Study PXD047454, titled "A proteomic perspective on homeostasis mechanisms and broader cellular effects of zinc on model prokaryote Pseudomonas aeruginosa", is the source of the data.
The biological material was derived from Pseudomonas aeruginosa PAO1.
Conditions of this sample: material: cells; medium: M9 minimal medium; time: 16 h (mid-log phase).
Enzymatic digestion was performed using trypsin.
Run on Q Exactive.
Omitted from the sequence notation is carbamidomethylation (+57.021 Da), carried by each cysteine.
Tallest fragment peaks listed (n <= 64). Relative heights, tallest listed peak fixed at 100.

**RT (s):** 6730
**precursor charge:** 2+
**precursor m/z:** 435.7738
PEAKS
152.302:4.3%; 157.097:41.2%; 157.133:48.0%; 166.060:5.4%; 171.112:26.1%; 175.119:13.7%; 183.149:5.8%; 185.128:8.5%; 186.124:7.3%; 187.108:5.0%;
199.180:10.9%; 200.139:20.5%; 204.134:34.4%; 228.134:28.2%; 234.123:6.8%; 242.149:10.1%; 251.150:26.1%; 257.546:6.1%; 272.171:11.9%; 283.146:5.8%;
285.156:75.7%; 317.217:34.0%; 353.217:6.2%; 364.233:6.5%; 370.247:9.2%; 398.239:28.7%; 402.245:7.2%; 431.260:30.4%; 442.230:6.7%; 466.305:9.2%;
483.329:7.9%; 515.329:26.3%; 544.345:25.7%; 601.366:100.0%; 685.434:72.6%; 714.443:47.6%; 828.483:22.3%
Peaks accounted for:
204.13: y2 +GK
317.22: y3 +I
431.26: y4 +N
544.35: y5 +I
601.37: y6 +G
714.44: y7 +L
157.10: b2 +GV
186.12: y2-H2O
187.11: y2-NH3
285.16: int(GIN)
398.24: int(LGIN)
Match: GVLGINIGK
How sure: very strong
Mods: none; Monoisotopic mass: 869.5335 Da; Explained intensity: 51%; Backbone bonds with an ion: 6 of 8; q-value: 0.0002; From protein: Dihydroorotate dehydrogenase (quinone) (pyrD, Q9HZF8); Protein's organism: Pseudomonas aeruginosa